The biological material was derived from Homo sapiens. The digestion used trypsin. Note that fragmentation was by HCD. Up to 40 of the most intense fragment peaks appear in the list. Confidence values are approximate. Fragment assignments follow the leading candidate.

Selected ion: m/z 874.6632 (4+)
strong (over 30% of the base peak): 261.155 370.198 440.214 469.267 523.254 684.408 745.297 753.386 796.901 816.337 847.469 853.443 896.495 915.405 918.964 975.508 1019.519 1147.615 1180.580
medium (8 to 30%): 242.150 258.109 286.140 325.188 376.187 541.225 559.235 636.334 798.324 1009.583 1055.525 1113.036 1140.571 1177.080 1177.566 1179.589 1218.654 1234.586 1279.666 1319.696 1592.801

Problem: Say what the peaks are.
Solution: 684.41 = y6; 847.47 = y7 +Y; 1019.52 = y9 +GD; 1147.62 = y10 +K; 1218.65 = y11 +A; 1319.70 = y12 +T; 753.39 = y14(2+) +GE; 1592.80 = y15 +S; 796.90 = y15(2+); 853.44 = y16(2+) +L; 918.96 = y17(2+) +M; 975.51 = y18(2+) +I; 1055.53 = y19(2+) +C[Carbamidomethyl]; 1113.04 = y20(2+) +D; 1177.08 = y22(2+) +GA; 1234.59 = y23(2+) +D; 258.11 = b3 +AEG; 559.24 = b6 +SDV; 745.30 = b8 +AN[Deamidated]; 816.34 = b9 +A; 915.41 = b10 +V; 541.23 = b6-18; 798.32 = b9-18; 286.14 = internal DVA

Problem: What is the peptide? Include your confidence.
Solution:
- AEGSDVAN[Deamidated]AVLDGADC[Carbamidomethyl]IMLSGETAKGDYPLEAVR - 99%

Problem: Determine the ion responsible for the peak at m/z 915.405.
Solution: The peak at m/z 915.405 is b10: the first 10 residues (AEGSDVANAV), charge 1+.

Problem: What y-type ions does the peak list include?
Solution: y6, y7, y9, y10, y11, y12, y14, y15, y16, y17, y18, y19, y20, y22 and y23.

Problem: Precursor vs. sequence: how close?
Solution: By calculation the m/z is 874.6618, which means an error of +1.6 ppm.

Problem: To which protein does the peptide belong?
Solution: Pyruvate kinase PKM (PKM, P14618), residues 343 to 376.